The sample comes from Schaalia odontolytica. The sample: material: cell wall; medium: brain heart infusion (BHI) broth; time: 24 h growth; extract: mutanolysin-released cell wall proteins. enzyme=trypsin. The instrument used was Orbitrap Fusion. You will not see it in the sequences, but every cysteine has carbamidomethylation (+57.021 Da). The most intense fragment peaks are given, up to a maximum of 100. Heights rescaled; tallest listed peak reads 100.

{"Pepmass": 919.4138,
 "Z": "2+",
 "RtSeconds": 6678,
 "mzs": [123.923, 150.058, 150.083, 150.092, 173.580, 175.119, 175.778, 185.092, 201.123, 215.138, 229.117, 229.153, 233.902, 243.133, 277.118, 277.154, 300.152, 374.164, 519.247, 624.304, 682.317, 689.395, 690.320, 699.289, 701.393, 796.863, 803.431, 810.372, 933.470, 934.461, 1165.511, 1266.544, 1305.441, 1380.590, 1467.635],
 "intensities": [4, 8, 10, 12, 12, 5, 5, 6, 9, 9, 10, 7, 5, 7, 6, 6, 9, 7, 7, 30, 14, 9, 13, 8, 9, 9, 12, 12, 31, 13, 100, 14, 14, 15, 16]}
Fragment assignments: y1 +R = 175.119; y5 = 519.247; y6 +Y = 682.317; y7 +Q = 810.372; y10 +PEE = 1165.511; y11 +T = 1266.544; y12 +N = 1380.590; y13 +S = 1467.635; b2 +VE = 229.117; b3 +A = 300.152; a2 = 201.123; int(ASNT) = 374.164
Suggested sequence: VEAASNTPEEQYSAGER
How sure: high, 99%
Elemental formula: C75H116N22O32; Precursor mass error: +0.2 ppm; Share of listed intensity explained: 47%; Backbone bonds with an ion: 10 of 16; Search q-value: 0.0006; Protein's organism: Schaalia odontolytica; Measured neutral mass: 1836.813 Da; Specificity: one end was not made by the enzyme